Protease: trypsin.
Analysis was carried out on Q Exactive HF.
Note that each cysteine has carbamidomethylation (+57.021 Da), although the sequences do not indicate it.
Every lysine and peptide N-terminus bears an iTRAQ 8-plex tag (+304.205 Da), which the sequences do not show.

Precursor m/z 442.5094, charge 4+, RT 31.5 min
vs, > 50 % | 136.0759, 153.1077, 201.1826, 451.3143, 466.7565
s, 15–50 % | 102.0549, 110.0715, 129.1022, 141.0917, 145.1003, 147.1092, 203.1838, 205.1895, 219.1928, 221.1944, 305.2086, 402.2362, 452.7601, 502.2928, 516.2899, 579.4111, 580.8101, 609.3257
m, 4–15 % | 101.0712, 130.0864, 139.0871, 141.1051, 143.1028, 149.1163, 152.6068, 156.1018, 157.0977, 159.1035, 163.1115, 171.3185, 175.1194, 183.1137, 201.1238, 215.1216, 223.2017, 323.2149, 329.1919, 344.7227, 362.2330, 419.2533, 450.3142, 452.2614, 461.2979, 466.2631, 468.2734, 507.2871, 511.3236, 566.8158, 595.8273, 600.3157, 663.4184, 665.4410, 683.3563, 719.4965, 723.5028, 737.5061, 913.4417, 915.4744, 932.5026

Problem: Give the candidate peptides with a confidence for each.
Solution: NLRDEVEGVK (very high, 99%)

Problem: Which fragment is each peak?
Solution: 451.3143 [y1]; 419.2533 [b1]; 344.7227 [b3++]; 402.2362 [b4++]; 932.5026 [b5]; 466.7565 [b5++]; 516.2899 [b6++]; 580.8101 [b7++]; 609.3257 [b8++]; 915.4744 [b5-NH3]; 507.2871 [b6-H2O++]; 600.3157 [b8-H2O++]; 102.0549 [Imm-E]; 305.2086 [intact tag]

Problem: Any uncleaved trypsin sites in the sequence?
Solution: 1: after R3.

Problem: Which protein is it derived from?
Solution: Vesicle-associated membrane protein 8 (VAMP8, A0A452EXL2), residues 15 to 24.

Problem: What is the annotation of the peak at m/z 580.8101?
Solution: Peak at m/z 580.8101, assigned b7++: the first 7 residues (NLRDEVE), charge 2+.